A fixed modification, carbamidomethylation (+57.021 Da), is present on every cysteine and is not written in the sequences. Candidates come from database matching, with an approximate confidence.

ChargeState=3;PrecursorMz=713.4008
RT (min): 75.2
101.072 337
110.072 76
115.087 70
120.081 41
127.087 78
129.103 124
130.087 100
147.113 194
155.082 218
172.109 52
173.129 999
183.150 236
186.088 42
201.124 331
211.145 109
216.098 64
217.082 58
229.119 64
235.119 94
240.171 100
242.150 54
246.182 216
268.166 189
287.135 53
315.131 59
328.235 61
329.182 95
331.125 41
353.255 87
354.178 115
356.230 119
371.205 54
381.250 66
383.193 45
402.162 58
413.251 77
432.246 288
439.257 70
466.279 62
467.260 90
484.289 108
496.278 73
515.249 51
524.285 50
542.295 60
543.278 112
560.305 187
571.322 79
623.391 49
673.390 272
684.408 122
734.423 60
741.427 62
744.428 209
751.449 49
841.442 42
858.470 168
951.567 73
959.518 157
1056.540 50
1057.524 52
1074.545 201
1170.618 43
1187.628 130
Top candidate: SLQK(gg)IGPILDTNALQGEVK (99%)
Mods: a diglycine remnant of ubiquitin on K4 | Molecular formula: C93H160N26O31 | Theoretical neutral mass: 2137.1743 Da | Precursor error: +2.9 ppm | Share of listed intensity explained: 84% | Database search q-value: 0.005 | Organism: Homo sapiens | Stretches of unproven order: S1-L2, P7-I8, G16-E17
Fragment matches:
147.113  y1
246.182  y2
432.246  y4
560.305  y5
673.390  y6
744.428  y7
858.470  y8
959.518  y9
1074.545  y10
1187.628  y11
201.124  b2
329.182  b3
571.322  b4
684.408  b5
741.427  b6
951.567  b8
129.103  y1-H2O
130.087  y1-NH3
542.295  y5-H2O
543.278  y5-NH3
841.442  y8-NH3
1056.540  y10-H2O
1057.524  y10-NH3
173.129  a2
127.087  GP-CO internal
155.082  GP internal
183.150  PI-CO internal
186.088  NA internal
211.145  PI internal
216.098  TN internal
217.082  DT internal
229.119  LD internal
242.150  LQ internal
268.166  IGP internal
287.135  TNA internal
315.131  QGE internal
328.235  K(gg)I-CO internal
331.125  DTN internal
356.230  K(gg)I internal
371.205  QK(gg) internal
381.250  IGPI internal
402.162  DTNA internal
413.251  K(gg)IG internal
439.257  PILD internal
484.289  LQK(gg) internal
101.072  immonium Q

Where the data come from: The sample analysed here came from Homo sapiens. The sample: strain: U2OS; material: cells; treatment: MG132 (proteasome inhibitor); dose: 10 µM; time: 4 h; medium: DMEM with 10% fetal bovine serum; extract: diGly (K-ε-GG) antibody enrichment; fraction: pool P1. The digestion used trypsin. Spectra from Q Exactive, fragmentation method HCD.